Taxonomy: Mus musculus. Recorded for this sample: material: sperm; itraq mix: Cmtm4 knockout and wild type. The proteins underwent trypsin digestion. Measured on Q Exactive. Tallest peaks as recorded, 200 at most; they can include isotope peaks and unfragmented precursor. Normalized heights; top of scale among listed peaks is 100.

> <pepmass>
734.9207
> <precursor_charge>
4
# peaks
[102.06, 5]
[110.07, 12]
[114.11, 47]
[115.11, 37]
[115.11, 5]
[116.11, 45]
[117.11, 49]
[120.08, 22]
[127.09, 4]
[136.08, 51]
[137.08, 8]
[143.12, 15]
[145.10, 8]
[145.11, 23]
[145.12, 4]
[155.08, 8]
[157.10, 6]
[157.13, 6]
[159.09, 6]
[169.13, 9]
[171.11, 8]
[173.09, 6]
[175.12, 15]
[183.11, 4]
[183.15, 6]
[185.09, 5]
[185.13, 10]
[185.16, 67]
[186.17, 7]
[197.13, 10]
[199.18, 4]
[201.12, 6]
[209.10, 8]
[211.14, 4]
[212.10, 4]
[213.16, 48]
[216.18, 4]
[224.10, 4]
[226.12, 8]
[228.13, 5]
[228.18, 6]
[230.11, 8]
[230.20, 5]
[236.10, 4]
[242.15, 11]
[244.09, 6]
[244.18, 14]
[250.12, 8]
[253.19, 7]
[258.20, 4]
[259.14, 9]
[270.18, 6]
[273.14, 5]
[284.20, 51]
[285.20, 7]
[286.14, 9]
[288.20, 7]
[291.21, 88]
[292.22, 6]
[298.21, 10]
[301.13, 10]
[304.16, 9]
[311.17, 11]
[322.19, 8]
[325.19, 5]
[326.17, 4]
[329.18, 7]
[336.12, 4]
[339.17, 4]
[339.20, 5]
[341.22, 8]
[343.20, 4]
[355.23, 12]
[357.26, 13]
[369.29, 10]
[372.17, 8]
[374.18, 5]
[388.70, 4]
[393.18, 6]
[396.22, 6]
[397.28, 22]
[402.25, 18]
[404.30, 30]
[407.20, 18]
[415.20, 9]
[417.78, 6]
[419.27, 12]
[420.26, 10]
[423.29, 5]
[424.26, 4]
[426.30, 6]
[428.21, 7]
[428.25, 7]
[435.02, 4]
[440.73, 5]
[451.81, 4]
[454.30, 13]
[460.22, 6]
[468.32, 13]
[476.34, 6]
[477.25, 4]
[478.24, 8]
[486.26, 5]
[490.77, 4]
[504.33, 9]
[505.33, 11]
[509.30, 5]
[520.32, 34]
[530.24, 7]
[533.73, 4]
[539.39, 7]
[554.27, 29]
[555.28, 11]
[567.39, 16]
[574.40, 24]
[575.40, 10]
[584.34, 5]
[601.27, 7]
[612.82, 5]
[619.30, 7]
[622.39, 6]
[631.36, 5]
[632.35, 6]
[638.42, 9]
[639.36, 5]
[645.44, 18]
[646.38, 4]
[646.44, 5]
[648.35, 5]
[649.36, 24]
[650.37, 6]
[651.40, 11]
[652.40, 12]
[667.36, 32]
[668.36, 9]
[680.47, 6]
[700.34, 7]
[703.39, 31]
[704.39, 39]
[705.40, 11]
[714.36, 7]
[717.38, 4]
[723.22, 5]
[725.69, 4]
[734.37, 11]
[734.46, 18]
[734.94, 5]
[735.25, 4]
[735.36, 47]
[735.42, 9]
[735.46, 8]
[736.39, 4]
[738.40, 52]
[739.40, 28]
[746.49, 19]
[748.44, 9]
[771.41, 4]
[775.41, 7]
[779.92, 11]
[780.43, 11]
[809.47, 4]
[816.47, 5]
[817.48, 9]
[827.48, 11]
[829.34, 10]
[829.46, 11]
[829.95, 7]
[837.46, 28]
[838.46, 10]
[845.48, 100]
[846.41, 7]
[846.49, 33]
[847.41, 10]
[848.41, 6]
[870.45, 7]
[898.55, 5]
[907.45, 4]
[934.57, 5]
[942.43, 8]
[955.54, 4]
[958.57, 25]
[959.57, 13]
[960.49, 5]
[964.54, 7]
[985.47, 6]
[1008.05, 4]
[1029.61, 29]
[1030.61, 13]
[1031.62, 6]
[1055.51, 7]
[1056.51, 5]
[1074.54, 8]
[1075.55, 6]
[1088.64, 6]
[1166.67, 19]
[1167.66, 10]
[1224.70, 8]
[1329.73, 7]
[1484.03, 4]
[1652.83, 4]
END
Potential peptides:
#1 VIALIGIATAADGLVTQYHALPVETQK[iTRAQ4plex] [99%]
Modified residues: an iTRAQ 4-plex tag on K27 | Elemental formula: C131[13C]3H222N33[15N]O39 | Calculated mass: 2935.6504 Da | Intensity explained: 53% | Bonds covered: 18 of 26 | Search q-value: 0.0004 | Organism: Mus musculus | Stretches of unproven order: V1-I2, I5-G6, A8-A11, D12-G13, T16-Q17, Y18-H19
Ions assigned:
y(6): 845.48
y(1): 291.21
a(2): 185.16
b(3): 284.20
immonium Y: 136.08
tag reporter: 117.11
b(2): 213.16
tag reporter: 114.11
tag reporter: 116.11
tag reporter: 115.11
y(3): 520.32
y(6) isotope: 846.49
y(8): 1029.61
y(7): 958.57
y(4): 649.36
intact tag: 145.11
b(4): 397.28
b(13): 1166.67
y(2)-17: 402.25
b(6): 567.39
int. IG-28: 143.12
y(7) isotope: 959.57
y(8) isotope: 1030.61
int. ALIG: 355.23
immonium H: 110.07
y(2): 419.27
int. GIA: 242.15
y(13)^2: 829.46
int. PVETQ: 555.28
y(6)-18: 827.48
y(12)^2: 779.92
int. VTQ-18: 311.17
y(12)^2 isotope: 780.43
int. IA: 185.13
int. PV: 197.13
int. IAL: 298.21
a(4): 369.29
int. YH: 301.13
int. PV-28: 169.13
int. DGL: 286.14
y(5): 748.44
immonium Y isotope: 137.08
int. YHA: 372.17
int. AT-18: 155.08
int. HAL: 322.19
int. TQ: 230.11
int. HA: 209.10
int. AT-28: 145.10
int. IG: 171.11
y(13)^2 isotope: 829.95
int. VTQ: 329.18
a(2) isotope: 186.17
int. TQYH: 530.24
b(3) isotope: 285.20
y(10): 1329.73
a(6): 539.39
int. AT: 173.09
int. ADG: 244.09
y(4) isotope: 650.37
int. LP-28: 183.15
int. GLV: 270.18
y(1) isotope: 292.22
int. IA-28: 157.13
int. TQY: 393.18
b(7): 680.47
int. VT: 201.12
tag reporter: 115.11
y(4)^2: 325.19
y(16)^3: 648.35
y(4)-18: 631.36
int. YH-28: 273.14
immonium E: 102.06
y(12)-17^2: 771.41
int. VT-18: 183.11
int. TQ-18: 212.10
int. PVE: 326.17
int. LP: 211.14
int. GIAT: 343.20